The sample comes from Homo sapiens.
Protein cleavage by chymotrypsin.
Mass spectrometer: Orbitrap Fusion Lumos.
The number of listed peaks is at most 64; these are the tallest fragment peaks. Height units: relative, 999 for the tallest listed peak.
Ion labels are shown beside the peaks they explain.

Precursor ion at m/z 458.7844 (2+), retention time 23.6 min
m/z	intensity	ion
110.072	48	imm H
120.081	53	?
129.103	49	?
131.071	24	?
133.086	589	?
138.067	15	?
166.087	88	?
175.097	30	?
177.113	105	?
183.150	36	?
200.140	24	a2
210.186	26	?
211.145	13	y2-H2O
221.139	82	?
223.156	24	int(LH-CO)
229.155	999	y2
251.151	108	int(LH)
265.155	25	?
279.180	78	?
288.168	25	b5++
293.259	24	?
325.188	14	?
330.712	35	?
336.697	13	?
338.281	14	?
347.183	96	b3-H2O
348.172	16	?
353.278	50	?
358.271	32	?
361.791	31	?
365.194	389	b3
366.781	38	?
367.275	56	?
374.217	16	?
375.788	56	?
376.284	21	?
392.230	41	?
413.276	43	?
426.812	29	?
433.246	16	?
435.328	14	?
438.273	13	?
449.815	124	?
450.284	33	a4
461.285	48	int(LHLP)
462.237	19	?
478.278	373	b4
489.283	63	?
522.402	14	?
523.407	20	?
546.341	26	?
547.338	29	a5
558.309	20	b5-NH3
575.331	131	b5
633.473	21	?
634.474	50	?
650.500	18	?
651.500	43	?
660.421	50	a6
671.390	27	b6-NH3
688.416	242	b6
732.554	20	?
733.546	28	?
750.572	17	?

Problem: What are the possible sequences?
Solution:
* NLHLPLPL	0.95

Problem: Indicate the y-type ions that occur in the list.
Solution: y2.

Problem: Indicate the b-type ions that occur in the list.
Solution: b3, b4, b5 and b6.